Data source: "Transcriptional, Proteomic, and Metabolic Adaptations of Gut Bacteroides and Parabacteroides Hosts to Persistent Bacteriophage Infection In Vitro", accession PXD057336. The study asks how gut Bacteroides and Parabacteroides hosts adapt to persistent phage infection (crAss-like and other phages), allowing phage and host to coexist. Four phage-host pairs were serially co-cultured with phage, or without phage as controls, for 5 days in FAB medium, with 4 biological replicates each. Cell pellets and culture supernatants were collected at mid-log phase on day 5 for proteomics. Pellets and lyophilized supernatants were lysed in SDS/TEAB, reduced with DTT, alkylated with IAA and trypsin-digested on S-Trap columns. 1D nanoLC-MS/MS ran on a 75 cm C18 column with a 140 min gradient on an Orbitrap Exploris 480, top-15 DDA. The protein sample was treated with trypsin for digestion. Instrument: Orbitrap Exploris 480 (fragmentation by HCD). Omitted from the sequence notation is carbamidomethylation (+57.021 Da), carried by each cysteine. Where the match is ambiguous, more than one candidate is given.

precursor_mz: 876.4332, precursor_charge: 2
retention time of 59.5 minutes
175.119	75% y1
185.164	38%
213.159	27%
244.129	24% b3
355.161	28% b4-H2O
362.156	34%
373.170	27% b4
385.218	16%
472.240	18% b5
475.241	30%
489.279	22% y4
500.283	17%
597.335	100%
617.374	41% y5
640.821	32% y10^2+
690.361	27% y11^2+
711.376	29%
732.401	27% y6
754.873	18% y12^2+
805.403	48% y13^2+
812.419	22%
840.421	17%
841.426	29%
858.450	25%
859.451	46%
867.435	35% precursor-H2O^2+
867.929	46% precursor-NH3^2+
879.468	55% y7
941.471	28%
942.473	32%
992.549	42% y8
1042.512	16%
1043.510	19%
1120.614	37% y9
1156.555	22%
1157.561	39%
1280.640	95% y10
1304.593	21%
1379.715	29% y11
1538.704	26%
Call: AATEVCQLFDKNVTR - 90%
Matched intensity: 53%
Precursor neutral mass: 1750.852 Da
Likely interfering peptide: IVSFM(ox)NTTENPPVER, 2+, precursor 875.42. Ions: 213.16 b2, 500.28 y4, 597.34 y5, 711.38 y6, 840.42 y7, 941.47 y8, 1042.51 y9, 1156.56 y10